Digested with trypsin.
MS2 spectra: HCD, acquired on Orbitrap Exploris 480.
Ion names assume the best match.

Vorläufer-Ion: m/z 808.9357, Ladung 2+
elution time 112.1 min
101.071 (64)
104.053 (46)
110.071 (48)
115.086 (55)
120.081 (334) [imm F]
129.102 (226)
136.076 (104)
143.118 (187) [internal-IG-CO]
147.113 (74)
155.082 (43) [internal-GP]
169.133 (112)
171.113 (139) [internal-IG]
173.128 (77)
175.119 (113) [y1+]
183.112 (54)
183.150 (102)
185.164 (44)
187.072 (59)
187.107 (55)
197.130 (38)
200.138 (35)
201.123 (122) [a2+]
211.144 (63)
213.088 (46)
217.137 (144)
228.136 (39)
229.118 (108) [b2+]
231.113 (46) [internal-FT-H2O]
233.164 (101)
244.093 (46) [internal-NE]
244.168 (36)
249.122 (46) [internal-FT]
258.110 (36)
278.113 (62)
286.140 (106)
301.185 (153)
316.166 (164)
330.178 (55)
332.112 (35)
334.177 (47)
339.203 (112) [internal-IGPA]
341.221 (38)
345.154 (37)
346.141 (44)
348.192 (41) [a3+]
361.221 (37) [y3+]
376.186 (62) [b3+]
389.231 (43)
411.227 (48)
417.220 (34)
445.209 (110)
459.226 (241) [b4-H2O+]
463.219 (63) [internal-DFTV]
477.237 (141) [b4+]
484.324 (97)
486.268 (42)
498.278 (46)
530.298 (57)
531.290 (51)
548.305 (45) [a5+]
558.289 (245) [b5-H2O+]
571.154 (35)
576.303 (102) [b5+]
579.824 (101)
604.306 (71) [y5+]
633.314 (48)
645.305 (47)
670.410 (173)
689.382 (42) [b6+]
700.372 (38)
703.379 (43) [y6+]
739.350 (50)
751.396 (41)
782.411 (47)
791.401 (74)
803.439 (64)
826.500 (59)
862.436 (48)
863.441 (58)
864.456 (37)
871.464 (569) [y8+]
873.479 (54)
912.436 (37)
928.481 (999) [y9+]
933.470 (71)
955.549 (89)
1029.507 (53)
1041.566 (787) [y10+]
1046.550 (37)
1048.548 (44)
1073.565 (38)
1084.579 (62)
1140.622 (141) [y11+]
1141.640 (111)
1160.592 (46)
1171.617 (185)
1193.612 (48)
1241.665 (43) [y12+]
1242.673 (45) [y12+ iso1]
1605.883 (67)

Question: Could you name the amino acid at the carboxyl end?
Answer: R, arginine.

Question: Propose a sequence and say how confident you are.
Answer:
1. LDFTVIGPAVNEVSR (99%)
Probable co-eluting peptide: VSFISEEGVPLAELK, charge 2, m/z 809.44; its peaks: y1+ 147.113, b2+ 187.107, b3+ 334.177, y6+ 670.410, y8+ 826.500, y9+ 955.549, y11+ 1171.617